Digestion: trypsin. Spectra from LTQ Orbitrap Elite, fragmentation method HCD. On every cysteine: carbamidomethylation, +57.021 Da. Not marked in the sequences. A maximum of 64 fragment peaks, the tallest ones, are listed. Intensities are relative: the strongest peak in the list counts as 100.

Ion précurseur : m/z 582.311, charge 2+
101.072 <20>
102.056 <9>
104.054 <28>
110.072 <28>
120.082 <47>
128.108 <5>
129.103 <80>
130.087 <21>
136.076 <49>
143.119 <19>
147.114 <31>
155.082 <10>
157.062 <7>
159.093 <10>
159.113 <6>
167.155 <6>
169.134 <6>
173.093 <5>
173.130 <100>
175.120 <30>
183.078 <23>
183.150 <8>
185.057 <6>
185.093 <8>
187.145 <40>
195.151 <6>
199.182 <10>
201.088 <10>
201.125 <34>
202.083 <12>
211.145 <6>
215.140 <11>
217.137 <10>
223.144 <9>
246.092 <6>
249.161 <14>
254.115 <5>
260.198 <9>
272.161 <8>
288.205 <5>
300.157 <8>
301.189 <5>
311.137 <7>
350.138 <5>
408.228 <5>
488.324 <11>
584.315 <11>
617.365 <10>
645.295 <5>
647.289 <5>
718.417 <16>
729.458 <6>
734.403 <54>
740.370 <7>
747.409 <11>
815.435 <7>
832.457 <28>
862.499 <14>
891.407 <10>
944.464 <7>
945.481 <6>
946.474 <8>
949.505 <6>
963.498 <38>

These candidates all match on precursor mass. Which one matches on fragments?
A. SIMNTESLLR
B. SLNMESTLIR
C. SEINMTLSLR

A = SIMNTESLLR. Count the b and y ions that match: 8 for A, 5 for B and 3 for C.

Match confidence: 0.99
Interpreted peaks: 102.056 (imm. E), 104.054 (imm. M), 173.130 (a2), 175.120 (y1), 201.125 (b2), 288.205 (y2), 488.324 (y4), 617.365 (y5), 718.417 (y6), 815.435 (y7-NH3), 832.457 (y7), 945.481 (y8-H2O), 946.474 (y8-NH3), 963.498 (y8)